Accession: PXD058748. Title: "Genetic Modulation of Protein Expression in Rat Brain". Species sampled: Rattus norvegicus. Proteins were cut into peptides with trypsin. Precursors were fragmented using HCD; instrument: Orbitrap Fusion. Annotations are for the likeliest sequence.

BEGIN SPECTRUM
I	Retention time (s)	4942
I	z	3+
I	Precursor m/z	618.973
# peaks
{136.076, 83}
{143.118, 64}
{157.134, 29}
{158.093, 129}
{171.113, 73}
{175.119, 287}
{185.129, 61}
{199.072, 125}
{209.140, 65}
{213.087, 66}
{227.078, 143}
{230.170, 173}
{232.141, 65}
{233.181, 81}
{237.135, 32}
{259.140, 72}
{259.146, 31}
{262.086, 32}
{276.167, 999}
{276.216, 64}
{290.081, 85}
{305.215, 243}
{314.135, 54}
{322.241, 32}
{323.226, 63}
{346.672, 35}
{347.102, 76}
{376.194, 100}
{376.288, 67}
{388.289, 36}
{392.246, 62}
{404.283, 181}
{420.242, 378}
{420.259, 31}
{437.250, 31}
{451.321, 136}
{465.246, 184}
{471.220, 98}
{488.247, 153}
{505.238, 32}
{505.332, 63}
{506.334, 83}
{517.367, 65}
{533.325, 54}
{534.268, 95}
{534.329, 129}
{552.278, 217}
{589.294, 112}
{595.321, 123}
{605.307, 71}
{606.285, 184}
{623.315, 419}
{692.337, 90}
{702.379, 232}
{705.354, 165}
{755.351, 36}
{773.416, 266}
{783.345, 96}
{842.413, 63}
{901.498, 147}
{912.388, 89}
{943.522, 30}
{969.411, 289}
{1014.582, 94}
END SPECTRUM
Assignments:
175.12  y1 +R
276.17  y2 +T
488.25  y4 +PD
589.29  y5 +T
702.38  y6 +L
773.42  y7 +A
943.52  y9 +GL
465.25  b1 +[+304.2071]-C[+57.0215]
552.28  b2 +S
623.32  b3 +A
783.35  b4 +C[+57.0215]
912.39  b5 +E
969.41  b6 +G
158.09  y1-NH3
259.14  y2-NH3
471.22  y4-NH3
534.27  b2-H2O
605.31  b3-H2O
437.25  a1
595.32  a3
755.35  a4
143.12  int. GL-CO
157.13  int. LA-CO
171.11  int. GL
185.13  int. LA
213.09  int. PD
262.09  int. C[+57.0215]E-CO
290.08  int. C[+57.0215]E
314.14  int. TPD
347.10  int. C[+57.0215]EG
305.22  intact tag
Best hit: [+304.2071]-C[+57.0215]SAC[+57.0215]EGLALTPDTR
Probability: 99%
Mods: a TMTpro tag on the N-terminus, carbamidomethylation on C1 and carbamidomethylation on C4
Backbone bonds with an ion: 12 of 13
Neutral mass: 1853.897 Da